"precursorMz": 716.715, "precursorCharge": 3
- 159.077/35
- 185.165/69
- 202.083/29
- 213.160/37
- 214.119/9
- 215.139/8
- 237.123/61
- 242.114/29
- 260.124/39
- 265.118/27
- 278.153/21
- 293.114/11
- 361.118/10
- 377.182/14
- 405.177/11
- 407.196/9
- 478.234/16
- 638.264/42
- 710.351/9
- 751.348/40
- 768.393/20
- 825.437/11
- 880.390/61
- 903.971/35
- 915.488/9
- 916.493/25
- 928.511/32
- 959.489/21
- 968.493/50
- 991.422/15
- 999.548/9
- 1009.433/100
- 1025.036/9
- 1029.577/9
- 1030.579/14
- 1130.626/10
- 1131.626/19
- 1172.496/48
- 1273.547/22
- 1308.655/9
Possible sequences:
- VLEGTIVQGDHAPAALTAQEK, fairly high, 90%
Modified residues: none | Formula: C93H154N26O32 | Theoretical neutral mass: 2147.1222 Da | Matched intensity: 29% | Bonds covered: 7 of 20 | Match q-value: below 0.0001 | Source protein: 2-Polyprenylphenol hydroxylase (H16_A3024, Q0K7C2) | Protein positions: 49-69 | Protein's organism: Cupriavidus necator | Observed mass: 2147.123 Da
Labelled peaks: y9 (928.511), y10 (999.548), y13 (1308.655), y15(2+) (768.393), y18(2+) (903.971), y19(2+) (968.493), y20(2+) (1025.036), b2 (213.160), y14-NH3(2+) (710.351), y19-H2O(2+) (959.489), a2 (185.165)
Likely interfering peptide: SATYEEIC(+57.02)AEMK (2+), giving b2 (159.077), b3 (260.124), y2 (278.153), y3 (407.196), y4 (478.234), y5 (638.264), y6 (751.348), y7 (880.390), y8 (1009.433), y9 (1172.496), y10 (1273.547)

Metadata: Organism of origin: Cupriavidus necator H16. Proteins were proteolysed with trypsin. Acquisition: HCD on Q Exactive HF.